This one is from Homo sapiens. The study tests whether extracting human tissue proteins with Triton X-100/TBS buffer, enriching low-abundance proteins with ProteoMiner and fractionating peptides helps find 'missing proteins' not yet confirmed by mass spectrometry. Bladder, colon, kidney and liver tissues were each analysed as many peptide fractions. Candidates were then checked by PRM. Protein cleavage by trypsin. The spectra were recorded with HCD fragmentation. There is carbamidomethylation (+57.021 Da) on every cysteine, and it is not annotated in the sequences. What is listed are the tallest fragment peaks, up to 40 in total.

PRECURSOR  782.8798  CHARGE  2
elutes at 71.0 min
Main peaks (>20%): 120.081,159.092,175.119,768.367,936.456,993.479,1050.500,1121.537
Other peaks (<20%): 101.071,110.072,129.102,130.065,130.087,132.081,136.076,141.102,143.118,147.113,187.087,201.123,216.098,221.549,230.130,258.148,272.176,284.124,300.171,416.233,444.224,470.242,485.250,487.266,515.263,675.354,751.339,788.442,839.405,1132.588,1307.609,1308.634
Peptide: SGLWAGGPAPGQ[Deamidated]FYR [near certain]
Modified residues: deamidation on Q12; Formula: C73H101N19O20; Precursor mass error: -1.3 ppm; Bond coverage: 9 of 14; Protein match: Proteasome subunit beta type-4 (PSMB4, P28070); Protein positions: 9-23; Taxon: Homo sapiens; Measured neutral mass: 1563.745 Da
Ions assigned: y1 175.119, y3 485.250, y6 768.367, y7 839.405, y8 936.456, y9 993.479, y10 1050.500, y11 1121.537, y12 1307.609, b3 258.148, b4 444.224, b5 515.263, y6-NH3 751.339, a5 487.266, int(LW-CO) 272.176, int(PGQ[Deamidated]) 284.124, int(LW) 300.171, imm F 120.081, imm Y 136.076, imm W 159.092